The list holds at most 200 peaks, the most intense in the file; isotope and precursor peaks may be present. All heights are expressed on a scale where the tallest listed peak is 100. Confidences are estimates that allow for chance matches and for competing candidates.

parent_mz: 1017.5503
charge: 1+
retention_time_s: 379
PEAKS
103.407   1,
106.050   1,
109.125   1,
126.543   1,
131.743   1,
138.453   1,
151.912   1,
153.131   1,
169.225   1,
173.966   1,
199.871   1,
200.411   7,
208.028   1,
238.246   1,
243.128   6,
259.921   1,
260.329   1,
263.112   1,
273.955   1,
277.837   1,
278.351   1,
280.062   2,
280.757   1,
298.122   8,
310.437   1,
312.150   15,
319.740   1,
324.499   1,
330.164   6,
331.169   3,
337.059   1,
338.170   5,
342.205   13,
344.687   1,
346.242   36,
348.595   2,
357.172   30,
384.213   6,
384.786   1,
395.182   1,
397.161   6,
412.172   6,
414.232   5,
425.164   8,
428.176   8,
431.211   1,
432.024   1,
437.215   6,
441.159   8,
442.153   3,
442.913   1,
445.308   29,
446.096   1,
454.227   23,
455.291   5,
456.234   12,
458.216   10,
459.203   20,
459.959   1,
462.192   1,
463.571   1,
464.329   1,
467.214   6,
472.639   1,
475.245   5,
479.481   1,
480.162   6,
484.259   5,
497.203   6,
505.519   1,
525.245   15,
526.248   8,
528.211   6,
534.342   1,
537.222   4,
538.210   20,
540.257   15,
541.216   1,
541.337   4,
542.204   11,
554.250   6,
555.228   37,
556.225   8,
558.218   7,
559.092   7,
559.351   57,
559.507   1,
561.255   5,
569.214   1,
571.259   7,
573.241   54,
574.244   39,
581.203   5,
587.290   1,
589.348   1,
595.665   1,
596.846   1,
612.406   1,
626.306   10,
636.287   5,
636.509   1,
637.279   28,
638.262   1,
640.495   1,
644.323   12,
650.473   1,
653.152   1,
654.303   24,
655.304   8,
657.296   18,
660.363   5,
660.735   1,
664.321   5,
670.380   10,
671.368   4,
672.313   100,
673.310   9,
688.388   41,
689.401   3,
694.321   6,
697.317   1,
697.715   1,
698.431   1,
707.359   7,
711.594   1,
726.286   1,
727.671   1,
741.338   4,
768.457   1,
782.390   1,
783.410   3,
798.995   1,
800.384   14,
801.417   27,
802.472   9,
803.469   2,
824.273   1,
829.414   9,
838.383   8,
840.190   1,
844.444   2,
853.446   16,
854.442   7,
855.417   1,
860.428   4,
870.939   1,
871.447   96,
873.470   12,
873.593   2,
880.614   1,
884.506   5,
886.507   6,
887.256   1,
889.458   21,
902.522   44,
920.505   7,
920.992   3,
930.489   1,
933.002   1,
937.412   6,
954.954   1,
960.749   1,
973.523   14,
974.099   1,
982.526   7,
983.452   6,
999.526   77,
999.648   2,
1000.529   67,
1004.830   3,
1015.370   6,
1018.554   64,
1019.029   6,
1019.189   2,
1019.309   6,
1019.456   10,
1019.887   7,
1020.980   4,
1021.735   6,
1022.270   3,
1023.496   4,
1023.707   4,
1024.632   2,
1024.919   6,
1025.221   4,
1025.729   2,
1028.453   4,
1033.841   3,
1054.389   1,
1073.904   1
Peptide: DTIENVKAK [99%]
Modifications: none
Elemental formula: C43H76N12O16
Monoisotopic mass: 1016.5502 Da
Mass error: -7.1 ppm
Intensity explained: 54%
Bonds covered: 6 of 8
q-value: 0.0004
Neutral mass: 1016.543 Da
Order not fixed by the main ion series: T2-I3, K7-A8
Assigned peaks:
  243.128 int. IE
  330.164 b3
  331.169 b3 iso1
  342.205 int. NVK
  346.242 y3
  357.172 int. IEN
  431.211 a4
  445.308 y4
  456.234 int. IENV
  458.216 int. TIEN
  459.203 b4
  555.228 b5-H2O
  556.225 b5-H2O iso1
  559.351 y5
  573.241 b5
  574.244 b5 iso1
  644.323 a6
  654.303 b6-H2O
  655.304 b6-H2O iso1
  670.380 y6-H2O
  671.368 y6-NH3
  672.313 b6
  673.310 b6 iso1
  688.388 y6
  689.401 y6 iso1
  782.390 b7-H2O
  871.447 b8
  884.506 y8-H2O
  902.522 y8
  999.526 precursor-H2O
  1000.529 precursor-H2O iso1

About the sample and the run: Source species: Homo sapiens. Sample details: material: pleural effusion cells; clinical group: epithelioid malignant pleural mesothelioma; extract: HLA class I peptides (W6/32 immunoprecipitation). The experiment did not involve protease digestion of the sample. The mass spectrometer was Bruker Daltonics timsTOF series.